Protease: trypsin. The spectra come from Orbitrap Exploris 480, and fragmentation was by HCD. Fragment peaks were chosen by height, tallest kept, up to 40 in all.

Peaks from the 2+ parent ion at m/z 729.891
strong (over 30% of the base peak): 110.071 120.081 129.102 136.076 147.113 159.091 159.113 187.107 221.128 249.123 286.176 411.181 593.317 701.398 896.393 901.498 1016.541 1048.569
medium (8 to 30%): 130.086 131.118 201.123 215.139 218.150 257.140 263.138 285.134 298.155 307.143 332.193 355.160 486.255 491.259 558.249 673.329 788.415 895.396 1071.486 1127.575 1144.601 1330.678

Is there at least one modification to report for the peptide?
None to report.

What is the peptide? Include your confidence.
KWQSVEPLTGWK
ID confidence: high, 99%

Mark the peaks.
129.102 = y1-H2O, 130.086 = y1-NH3, 147.113 = y1, 159.091 = immonium W, 298.155 = b2-NH3, 491.259 = y4, 701.398 = y6, 1016.541 = y9, 1127.575 = y10-NH3, 1144.601 = y10, 1330.678 = y11

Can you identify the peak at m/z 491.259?
The identity of the m/z 491.259 peak is y4: the last 4 residues (TGWK), charge 1+.

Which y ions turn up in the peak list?
y1, y4, y6, y9, y10 and y11.